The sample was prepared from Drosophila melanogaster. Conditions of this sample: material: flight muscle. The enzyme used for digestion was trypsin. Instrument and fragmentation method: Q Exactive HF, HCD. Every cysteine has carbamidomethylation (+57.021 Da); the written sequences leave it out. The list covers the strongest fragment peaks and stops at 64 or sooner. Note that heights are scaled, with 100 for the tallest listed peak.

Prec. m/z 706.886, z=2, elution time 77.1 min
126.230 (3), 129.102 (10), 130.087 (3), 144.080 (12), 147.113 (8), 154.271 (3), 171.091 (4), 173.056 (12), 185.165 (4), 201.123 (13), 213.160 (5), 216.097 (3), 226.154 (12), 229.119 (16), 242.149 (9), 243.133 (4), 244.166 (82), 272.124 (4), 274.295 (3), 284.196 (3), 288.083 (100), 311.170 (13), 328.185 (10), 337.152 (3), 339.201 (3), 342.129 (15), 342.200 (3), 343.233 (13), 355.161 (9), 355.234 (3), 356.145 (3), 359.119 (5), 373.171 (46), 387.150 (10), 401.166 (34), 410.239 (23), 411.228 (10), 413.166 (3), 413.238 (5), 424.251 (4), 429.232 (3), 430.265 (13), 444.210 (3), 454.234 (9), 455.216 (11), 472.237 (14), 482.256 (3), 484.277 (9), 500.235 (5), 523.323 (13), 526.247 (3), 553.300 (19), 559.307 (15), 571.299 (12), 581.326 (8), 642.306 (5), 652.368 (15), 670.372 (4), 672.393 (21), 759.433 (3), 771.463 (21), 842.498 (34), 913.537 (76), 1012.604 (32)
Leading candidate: GDDLVAAVLESVPK (near certain)
Theoretical neutral mass: 1411.7559 Da; Bond coverage: 12 of 13; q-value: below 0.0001; Protein: MICOS complex subunit Mic60 (Mitofilin, P91928); Taxon: Drosophila melanogaster; Observed mass: 1411.757 Da; Order not shown by the fragments: G1-D2
Ion assignments:
126.230 3 unassigned
129.102 10 y1-H2O
130.087 3 y1-NH3
144.080 12 unassigned
147.113 8 y1
154.271 3 unassigned
171.091 4 unassigned
173.056 12 b2
185.165 4 int LV-CO
201.123 13 int DL-CO
213.160 5 int LV
216.097 3 unassigned
226.154 12 y2-H2O
229.119 16 int DL
242.149 9 int VAA
243.133 4 int LE
244.166 82 y2
272.124 4 unassigned
274.295 3 unassigned
284.196 3 int LVA
288.083 100 b3
311.170 13 unassigned
328.185 10 int DLV
337.152 3 unassigned
339.201 3 unassigned
342.129 15 unassigned
342.200 3 int VLE
343.233 13 y3
355.161 9 unassigned
355.234 3 int LVAA
356.145 3 unassigned
359.119 5 unassigned
373.171 46 a4
387.150 10 unassigned
401.166 34 b4
410.239 23 unassigned
411.228 10 unassigned
413.166 3 unassigned
413.238 5 y4-NH3
424.251 4 unassigned
429.232 3 int VLES
430.265 13 y4
444.210 3 unassigned
454.234 9 unassigned
455.216 11 unassigned
472.237 14 a5
482.256 3 unassigned
484.277 9 unassigned
500.235 5 b5
523.323 13 unassigned
526.247 3 unassigned
553.300 19 unassigned
559.307 15 y5
571.299 12 unassigned
581.326 8 unassigned
642.306 5 b7
652.368 15 unassigned
670.372 4 unassigned
672.393 21 y6
759.433 3 unassigned
771.463 21 y7
842.498 34 y8
913.537 76 y9
1012.604 32 y10